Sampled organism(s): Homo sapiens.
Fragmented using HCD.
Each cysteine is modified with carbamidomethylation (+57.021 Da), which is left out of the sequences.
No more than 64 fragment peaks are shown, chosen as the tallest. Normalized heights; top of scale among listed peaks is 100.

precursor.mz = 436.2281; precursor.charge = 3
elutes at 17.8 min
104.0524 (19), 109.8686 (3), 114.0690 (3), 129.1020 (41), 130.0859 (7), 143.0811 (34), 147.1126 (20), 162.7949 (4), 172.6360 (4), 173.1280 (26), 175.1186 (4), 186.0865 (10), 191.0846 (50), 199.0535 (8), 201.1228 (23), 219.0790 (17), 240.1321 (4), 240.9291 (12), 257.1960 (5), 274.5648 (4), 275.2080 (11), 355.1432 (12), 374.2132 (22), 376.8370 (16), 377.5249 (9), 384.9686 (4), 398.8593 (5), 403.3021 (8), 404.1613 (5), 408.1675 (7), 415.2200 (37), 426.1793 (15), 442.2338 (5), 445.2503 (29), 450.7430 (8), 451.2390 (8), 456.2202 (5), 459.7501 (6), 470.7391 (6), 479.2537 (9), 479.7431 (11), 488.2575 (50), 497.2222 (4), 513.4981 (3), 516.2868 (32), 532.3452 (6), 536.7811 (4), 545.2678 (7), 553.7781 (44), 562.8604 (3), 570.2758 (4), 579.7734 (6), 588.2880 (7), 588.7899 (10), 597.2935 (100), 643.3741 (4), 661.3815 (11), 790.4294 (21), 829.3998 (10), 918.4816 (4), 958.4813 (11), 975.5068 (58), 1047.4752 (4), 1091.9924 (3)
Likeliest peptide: ISMGQEEEKKK
ID confidence: 99%
PTMs: none
Intensity explained: 64%
Bond coverage: 10 of 10
Fragment matches:
104.0524 (19) M immonium, 109.8686 (3) ?, 114.0690 (3) ?, 129.1020 (41) y1-H2O, 130.0859 (7) y1-NH3, 143.0811 (34) ?, 147.1126 (20) y1, 162.7949 (4) ?, 172.6360 (4) ?, 173.1280 (26) a2, 175.1186 (4) ?, 186.0865 (10) GQ internal, 191.0846 (50) SM-CO internal, 199.0535 (8) ?, 201.1228 (23) b2, 219.0790 (17) SM internal, 240.1321 (4) ?, 240.9291 (12) ?, 257.1960 (5) y2-H2O, 274.5648 (4) ?, 275.2080 (11) y2, 355.1432 (12) ?, 374.2132 (22) ?, 376.8370 (16) ?, 377.5249 (9) ?, 384.9686 (4) ?, 398.8593 (5) ?, 403.3021 (8) y3, 404.1613 (5) SMGQ internal, 408.1675 (7) ?, 415.2200 (37) ?, 426.1793 (15) ?, 442.2338 (5) ?, 445.2503 (29) ?, 450.7430 (8) y7-H2O++, 451.2390 (8) y7-NH3++, 456.2202 (5) ?, 459.7501 (6) y7++, 470.7391 (6) ?, 479.2537 (9) y8-H2O++, 479.7431 (11) y8-NH3++, 488.2575 (50) y8++, 497.2222 (4) ?, 513.4981 (3) ?, 516.2868 (32) ?, 532.3452 (6) y4, 536.7811 (4) ?, 545.2678 (7) y9-NH3++, 553.7781 (44) y9++, 562.8604 (3) ?, 570.2758 (4) ?, 579.7734 (6) ?, 588.2880 (7) y10-H2O++, 588.7899 (10) ?, 597.2935 (100) y10++, 643.3741 (4) y5-H2O, 661.3815 (11) y5, 790.4294 (21) y6, 829.3998 (10) ?, 918.4816 (4) y7, 958.4813 (11) y8-NH3, 975.5068 (58) y8, 1047.4752 (4) ?, 1091.9924 (3) ?